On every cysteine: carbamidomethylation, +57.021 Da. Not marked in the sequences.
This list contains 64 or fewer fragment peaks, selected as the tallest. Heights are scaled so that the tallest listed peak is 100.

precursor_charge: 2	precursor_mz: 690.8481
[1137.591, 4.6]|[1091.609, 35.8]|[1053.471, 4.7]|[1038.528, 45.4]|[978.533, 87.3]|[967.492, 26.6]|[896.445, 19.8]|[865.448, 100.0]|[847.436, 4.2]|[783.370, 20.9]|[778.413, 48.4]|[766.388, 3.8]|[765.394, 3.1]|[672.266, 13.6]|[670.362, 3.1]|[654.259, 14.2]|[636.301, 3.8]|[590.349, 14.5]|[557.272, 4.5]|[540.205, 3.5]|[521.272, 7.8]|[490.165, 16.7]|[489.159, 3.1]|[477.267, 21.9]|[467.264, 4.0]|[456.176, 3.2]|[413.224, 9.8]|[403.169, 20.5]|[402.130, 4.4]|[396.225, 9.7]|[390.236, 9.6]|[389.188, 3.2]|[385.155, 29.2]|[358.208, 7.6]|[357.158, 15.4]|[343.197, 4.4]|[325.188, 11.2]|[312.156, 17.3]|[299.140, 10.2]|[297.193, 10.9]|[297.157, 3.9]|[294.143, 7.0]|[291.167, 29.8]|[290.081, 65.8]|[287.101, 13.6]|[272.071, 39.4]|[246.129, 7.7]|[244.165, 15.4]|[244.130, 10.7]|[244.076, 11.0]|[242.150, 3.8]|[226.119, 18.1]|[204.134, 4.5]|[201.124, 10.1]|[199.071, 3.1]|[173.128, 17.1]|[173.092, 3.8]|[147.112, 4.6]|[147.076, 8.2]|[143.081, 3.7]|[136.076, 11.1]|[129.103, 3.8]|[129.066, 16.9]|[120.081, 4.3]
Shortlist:
1) ECILSGMLSVSGK (firm, 99%)
Mods: only the fixed ones
Mass error: +2.0 ppm
Intensity explained: 58%
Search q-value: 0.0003
Observed mass: 1379.682 Da
Order not fixed by the main ion series: E1-C2, G6-M7
Peak labels: [(129.103, "y1-H2O"), (147.112, "y1"), (173.128, "int. LS-CO"), (201.124, "int. LS"), (204.134, "y2"), (226.119, "int. VSG-H2O"), (244.130, "int. VSG"), (272.071, "b2-H2O"), (290.081, "b2"), (291.167, "y3"), (385.155, "b3-H2O"), (389.188, "int. LSGM"), (390.236, "y4"), (403.169, "b3"), (477.267, "y5"), (590.349, "y6"), (778.413, "y8"), (847.436, "y9-H2O"), (865.448, "y9"), (978.533, "y10"), (1091.609, "y11")]

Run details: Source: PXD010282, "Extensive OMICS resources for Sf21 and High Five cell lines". The study's record names Spodoptera frugiperda and Trichoplusia ni. Sample details: strain: High Five; material: cells; extract: tryptic peptides, high pH reversed-phase prefractionated; method: MaxQuant Andromeda peak list, HCD FTMS. Protease for the digest: trypsin. These are deconvoluted peaks, so an ion of higher charge, the precursor included, can appear at its 1+ m/z.